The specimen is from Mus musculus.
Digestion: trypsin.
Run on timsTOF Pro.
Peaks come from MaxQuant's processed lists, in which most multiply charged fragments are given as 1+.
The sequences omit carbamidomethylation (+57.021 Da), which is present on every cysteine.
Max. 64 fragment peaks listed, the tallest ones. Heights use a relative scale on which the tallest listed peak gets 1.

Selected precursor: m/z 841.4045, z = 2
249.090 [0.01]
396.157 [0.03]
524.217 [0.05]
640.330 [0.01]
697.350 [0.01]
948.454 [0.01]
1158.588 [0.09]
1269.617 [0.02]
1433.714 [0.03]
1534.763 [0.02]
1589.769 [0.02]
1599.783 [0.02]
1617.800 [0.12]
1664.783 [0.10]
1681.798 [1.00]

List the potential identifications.
M(ox)TFQPLNHGFSTSAK - secure

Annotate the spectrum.
640.33 y6 | 697.35 y7 +G | 948.45 y9 +NH | 1158.59 y11 +PL | 1433.71 y13 +FQ | 1534.76 y14 +T | 249.09 b2 +M(ox)T | 396.16 b3 +F | 524.22 b4 +Q | 1269.62 y12-NH3 | 1681.80 parent

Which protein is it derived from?
Protein CIP2A (Cip2a, Q8BWY9), residues 569 to 583.

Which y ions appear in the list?
y6, y7, y9, y11, y13 and y14.